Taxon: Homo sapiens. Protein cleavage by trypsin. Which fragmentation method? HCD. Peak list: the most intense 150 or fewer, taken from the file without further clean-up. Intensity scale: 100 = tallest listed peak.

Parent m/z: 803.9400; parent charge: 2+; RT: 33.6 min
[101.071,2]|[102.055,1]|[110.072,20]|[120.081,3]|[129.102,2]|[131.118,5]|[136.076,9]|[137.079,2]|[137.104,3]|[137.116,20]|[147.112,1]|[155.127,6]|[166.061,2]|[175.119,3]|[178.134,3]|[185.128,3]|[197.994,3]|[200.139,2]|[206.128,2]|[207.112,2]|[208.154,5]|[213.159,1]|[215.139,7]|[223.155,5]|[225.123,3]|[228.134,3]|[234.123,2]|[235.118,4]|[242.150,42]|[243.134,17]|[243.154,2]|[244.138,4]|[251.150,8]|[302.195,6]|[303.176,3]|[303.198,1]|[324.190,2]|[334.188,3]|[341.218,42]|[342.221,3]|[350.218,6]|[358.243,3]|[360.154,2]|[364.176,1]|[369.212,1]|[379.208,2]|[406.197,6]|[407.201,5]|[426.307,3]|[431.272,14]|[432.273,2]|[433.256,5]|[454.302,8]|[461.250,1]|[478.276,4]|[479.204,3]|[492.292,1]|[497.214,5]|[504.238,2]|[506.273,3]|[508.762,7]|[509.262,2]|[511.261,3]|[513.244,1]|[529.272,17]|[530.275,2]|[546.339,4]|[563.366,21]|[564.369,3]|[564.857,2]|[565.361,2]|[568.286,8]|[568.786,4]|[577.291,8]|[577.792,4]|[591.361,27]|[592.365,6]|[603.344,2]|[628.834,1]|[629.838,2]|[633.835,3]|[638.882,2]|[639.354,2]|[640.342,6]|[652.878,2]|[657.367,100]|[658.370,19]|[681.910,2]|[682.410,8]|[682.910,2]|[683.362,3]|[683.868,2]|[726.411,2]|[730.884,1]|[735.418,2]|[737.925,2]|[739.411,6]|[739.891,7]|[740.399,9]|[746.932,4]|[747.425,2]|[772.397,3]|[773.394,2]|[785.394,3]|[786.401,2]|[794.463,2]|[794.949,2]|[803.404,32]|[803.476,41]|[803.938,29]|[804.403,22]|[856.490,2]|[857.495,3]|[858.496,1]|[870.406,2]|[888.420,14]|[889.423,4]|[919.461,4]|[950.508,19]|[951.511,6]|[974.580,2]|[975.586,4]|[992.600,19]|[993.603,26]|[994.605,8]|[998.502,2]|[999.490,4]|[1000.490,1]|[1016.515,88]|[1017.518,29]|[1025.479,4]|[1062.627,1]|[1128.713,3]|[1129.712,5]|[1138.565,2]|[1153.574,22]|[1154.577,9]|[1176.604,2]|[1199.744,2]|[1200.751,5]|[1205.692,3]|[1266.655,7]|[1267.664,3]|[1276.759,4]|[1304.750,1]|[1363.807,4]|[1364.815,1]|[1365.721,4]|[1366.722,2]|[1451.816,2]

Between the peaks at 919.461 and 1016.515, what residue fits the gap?
The spacing of 97.054 matches proline (P), whose residue mass is 97.053.

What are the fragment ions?
y1 (147.112), y3 (431.272), y5 (657.367), y6 (772.397), y7 (919.461), y8 (1016.515), y8^2 (508.762), y9 (1153.574), y9^2 (577.291), y10 (1266.655), y10^2 (633.835), y11 (1365.721), y11^2 (683.362), b2 (242.150), b3 (341.218), b4 (454.302), b5 (591.361), b8 (950.508), b10 (1176.604), b12^2 (730.884), y1-18 (129.102), y5-18 (639.354), y5-17 (640.342), y8-18 (998.502), y8-17 (999.490), y9-18^2 (568.286), b2-17 (225.123), b3-17 (324.190), a4 (426.307), a5 (563.366), precursor^2 (803.938), internal-QV-28 (200.139), internal-VL (213.159), internal-LH-28 (223.155), internal-QV (228.134), internal-HP (235.118), internal-LH (251.150), internal-VLH (350.218), internal-PFD (360.154), internal-QVLH (478.276), internal-HPFD (497.214), internal-PEQR (511.261), immonium Q (101.071), immonium E (102.055), immonium H (110.072), immonium F (120.081), b2+i (243.154), b3+i (342.221), y3+i (432.273), y8^2+i (509.262), a5+i (564.369), y9-18^2+i (568.786), y9^2+i (577.792), b5+i (592.365), y5+i (658.370), y11^2+i (683.868), y6+i (773.394), b8+i (951.511), y8-17+i (1000.490), y8+i (1017.518), y9+i (1154.577), y10+i (1267.664), y11+i (1366.722)

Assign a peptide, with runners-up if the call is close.
LQVLHPFDPEQRK
Reliability: 99%
Runners-up: none

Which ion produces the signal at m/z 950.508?
The annotation at m/z 950.508 is b8, which stands for the first 8 residues (LQVLHPFD), charge 1+.

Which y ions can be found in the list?
y1, y3, y5, y6, y7, y8, y9, y10 and y11.

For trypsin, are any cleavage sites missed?
After R12; 1 in total.

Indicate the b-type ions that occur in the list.
b2, b3, b4, b5, b8, b10 and b12.